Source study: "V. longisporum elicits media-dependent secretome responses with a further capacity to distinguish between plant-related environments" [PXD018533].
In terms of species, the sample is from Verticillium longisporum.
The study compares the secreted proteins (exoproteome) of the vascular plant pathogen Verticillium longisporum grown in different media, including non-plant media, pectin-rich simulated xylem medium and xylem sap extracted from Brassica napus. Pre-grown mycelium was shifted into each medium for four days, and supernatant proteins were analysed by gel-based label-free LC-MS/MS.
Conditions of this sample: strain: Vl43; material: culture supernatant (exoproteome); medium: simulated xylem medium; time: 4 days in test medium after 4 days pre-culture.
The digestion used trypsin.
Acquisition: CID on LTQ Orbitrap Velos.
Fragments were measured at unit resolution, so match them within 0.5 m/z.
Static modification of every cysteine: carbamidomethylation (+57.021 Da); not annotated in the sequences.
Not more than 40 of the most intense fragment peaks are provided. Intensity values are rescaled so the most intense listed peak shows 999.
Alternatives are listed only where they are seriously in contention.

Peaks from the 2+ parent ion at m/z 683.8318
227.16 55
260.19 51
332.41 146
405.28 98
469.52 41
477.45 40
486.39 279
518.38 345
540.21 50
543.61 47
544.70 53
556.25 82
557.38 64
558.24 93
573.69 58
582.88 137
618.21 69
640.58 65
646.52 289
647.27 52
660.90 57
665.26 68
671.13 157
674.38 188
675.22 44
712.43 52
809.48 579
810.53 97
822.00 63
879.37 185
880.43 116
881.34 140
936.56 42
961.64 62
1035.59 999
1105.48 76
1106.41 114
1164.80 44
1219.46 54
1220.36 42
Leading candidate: MAEPEPPEPELK (high, 99%)
Molecular formula: C60H95N13O21S | Calculated monoisotopic mass: 1365.6486 Da | Cleavages seen: 6 of 11 | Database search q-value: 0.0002
Peak labels:
- 260.19: y2
- 486.39: y4
- 712.43: y6
- 809.48: y7
- 405.28: y7(2+)
- 1035.59: y9
- 518.38: y9(2+)
- 582.88: y10(2+)
- 558.24: b5
- 881.34: b8
- 540.21: b5-H2O
- 810.53: y7 13C